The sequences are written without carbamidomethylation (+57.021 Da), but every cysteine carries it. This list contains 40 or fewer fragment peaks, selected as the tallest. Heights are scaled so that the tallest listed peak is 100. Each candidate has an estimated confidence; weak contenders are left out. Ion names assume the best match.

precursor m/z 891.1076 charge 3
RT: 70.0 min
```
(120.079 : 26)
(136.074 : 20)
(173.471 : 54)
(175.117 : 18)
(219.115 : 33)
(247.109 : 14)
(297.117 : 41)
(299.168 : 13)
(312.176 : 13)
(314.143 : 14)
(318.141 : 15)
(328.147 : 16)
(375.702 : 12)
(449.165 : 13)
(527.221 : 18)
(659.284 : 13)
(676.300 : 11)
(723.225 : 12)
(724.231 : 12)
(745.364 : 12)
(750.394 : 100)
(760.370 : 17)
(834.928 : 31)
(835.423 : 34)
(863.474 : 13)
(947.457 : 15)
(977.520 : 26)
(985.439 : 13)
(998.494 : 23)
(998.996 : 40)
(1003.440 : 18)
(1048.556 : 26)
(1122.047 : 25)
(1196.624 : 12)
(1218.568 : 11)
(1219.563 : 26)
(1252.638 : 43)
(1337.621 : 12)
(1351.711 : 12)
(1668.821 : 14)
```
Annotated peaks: 120.079: immonium F, 136.074: immonium Y, 175.117: y1, 297.117: b3-17, 299.168: int. ANL, 312.176: y2, 314.143: b3, 318.141: int. PGY, 328.147: int. PET, 375.702: y6(2+), 676.300: b6, 750.394: y6, 834.928: y15(2+), 835.423: y15(2+) 13C, 863.474: y7, 977.520: y8, 998.494: y18(2+), 998.996: y18(2+) 13C, 1003.440: b9, 1048.556: y9, 1252.638: y11, 1351.711: y12
First choice: QGQFTNPETPGYVGFANLPNQVHR, probable, 90%
Modified residues: none; Formula: C119H175N35O36; Calculated monoisotopic mass: 2670.2939 Da; Share of listed intensity explained: 64%; Bonds covered: 11 of 23; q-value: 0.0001; Observed mass: 2670.301 Da; Order not shown by the fragments: Q1-Q3, F4-N6, P7-T9, P10-Y12, G14-F15, P19-V22

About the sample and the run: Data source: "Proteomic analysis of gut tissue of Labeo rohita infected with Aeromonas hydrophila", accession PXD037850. The origin of the sample is Labeo rohita. Conditions of this sample: material: intestine tissue; treatment: vehicle (PBS injection); time: 48 hours post infection. Proteolysis: trypsin. The fragmentation method was HCD, and the measurements were made on Orbitrap Fusion.